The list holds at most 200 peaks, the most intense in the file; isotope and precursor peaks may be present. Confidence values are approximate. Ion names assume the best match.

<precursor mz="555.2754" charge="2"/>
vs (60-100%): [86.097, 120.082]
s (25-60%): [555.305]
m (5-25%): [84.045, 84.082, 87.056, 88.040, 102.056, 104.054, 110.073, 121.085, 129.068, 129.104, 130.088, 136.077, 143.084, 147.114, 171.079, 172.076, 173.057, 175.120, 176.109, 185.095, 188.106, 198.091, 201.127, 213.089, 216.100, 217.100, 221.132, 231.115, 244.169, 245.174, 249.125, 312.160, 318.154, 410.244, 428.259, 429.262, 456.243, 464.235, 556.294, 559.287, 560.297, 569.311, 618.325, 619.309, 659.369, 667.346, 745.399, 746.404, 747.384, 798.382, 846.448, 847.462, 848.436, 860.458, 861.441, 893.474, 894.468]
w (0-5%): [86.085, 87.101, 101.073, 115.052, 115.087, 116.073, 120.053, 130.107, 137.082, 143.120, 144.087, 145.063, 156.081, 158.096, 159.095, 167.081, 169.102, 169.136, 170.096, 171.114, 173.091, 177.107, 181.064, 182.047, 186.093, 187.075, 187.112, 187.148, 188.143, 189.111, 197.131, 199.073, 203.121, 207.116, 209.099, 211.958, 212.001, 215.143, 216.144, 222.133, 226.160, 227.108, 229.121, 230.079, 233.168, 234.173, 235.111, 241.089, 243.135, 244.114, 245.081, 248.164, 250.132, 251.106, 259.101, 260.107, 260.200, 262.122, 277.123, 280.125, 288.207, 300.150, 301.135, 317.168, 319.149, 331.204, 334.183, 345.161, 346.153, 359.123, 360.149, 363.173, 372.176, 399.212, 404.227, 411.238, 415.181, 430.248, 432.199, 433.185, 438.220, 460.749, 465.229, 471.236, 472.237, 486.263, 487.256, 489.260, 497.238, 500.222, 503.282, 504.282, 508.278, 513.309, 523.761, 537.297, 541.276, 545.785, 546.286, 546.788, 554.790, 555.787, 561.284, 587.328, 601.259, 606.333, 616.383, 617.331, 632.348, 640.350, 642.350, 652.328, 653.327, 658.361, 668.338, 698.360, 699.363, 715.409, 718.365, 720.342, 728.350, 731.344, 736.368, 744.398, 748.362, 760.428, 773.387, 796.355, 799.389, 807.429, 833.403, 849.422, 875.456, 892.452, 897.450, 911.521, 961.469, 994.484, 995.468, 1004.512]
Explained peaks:
imm E-H2O 84.05
imm L/I 86.10
imm L/I isotope 87.10
a1 88.04
imm E 102.06
imm M 104.05
imm Y 136.08
imm Y isotope 137.08
y1-NH3 158.10
y1 175.12
a2 185.10
b2 213.09
y2 288.21
b3 312.16
y4-H2O 486.26
y4-NH3 487.26
y4 504.28
y5 667.35
y6 798.38
y6 isotope 799.39
y7 897.45
Sequence: DPVMYESLR (weak, 60%) or something else (weak, 40%)
Neutral mass: 1108.536 Da

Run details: The sample was prepared from Homo sapiens. The sample: strain: HK-2; material: cells. Cleaved with trypsin. Spectra were recorded on Q Exactive using HCD fragmentation.